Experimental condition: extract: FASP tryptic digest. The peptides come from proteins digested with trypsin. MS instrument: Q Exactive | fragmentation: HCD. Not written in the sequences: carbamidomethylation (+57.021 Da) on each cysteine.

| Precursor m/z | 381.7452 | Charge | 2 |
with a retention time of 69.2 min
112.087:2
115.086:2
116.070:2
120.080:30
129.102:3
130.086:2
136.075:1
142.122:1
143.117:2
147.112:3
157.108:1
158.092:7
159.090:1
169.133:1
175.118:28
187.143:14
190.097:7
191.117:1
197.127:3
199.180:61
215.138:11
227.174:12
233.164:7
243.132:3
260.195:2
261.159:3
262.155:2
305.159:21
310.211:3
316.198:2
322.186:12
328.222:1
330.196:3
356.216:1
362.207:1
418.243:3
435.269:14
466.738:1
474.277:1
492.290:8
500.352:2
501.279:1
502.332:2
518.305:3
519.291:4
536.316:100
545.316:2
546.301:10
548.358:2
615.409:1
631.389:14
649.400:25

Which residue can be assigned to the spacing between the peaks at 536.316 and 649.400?
The gap comes to 113.084. The residue that fits is leucine or isoleucine (L/I), residue mass 113.084.

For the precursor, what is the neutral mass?
Neutral mass = 2 × (m/z − 1.00728) = 761.476 Da.

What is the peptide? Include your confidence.
LLKFGGK (0.90)

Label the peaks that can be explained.
imm. F at 120.080, y1-H2O at 129.102, y1-NH3 at 130.086, y1 at 147.112, a2 at 199.180, b2 at 227.174, b4 at 502.332, y5-NH3 at 519.291, y5 at 536.316, y6 at 649.400

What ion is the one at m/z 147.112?
The signal at m/z 147.112 is annotated y1: the last residue (K), charge 1+.